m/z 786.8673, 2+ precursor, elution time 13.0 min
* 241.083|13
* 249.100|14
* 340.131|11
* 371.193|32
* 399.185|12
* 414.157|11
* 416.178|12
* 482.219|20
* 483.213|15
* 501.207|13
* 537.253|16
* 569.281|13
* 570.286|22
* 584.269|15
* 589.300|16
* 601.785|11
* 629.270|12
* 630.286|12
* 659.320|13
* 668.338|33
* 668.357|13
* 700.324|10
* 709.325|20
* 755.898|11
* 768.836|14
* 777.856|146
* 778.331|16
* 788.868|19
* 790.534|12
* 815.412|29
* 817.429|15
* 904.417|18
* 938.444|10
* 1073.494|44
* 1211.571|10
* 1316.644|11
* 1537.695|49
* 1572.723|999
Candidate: EQLEEEFVRQEH
Probability correct: 0.99
Could also be: n/a
Mods: none
Calculated mass: 1571.7216 Da
Share of listed intensity explained: 79%
Cleavages seen: 7 of 11
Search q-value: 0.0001
Source protein: Outer spore wall protein 7 (OSW7, P43611)
Residues: 499-510
Organism: Saccharomyces cerevisiae
Order taken from the database: E1-L3, R9-E11
Fragment matches: 1572.723: parent; 777.856: parent-18^2+; 1073.494: y8; 371.193: b3; 815.412: y6; 709.325: b11^2+; 482.219: b4-18; 537.253: y8^2+; 483.213: b4-17; 668.357: y5; 241.083: b2-17; 569.281: y4; 629.270: b5; 601.785: y9^2+; 700.324: b11-18^2+

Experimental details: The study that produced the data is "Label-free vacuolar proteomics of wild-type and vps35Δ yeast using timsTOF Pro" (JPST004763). Taxonomy: Saccharomyces cerevisiae. Vacuoles were isolated from wild-type and vps35 deletion Saccharomyces cerevisiae grown to stationary phase and analysed by label-free proteomics. The aim was to identify retromer cargoes that accumulate in vacuoles when the retromer subunit Vps35 is missing. Conditions of this sample: strain: BY4741; material: isolated vacuoles; genotype: vps35 deletion; time: stationary phase. The digest was prepared with trypsin. Instrument | timsTOF Pro.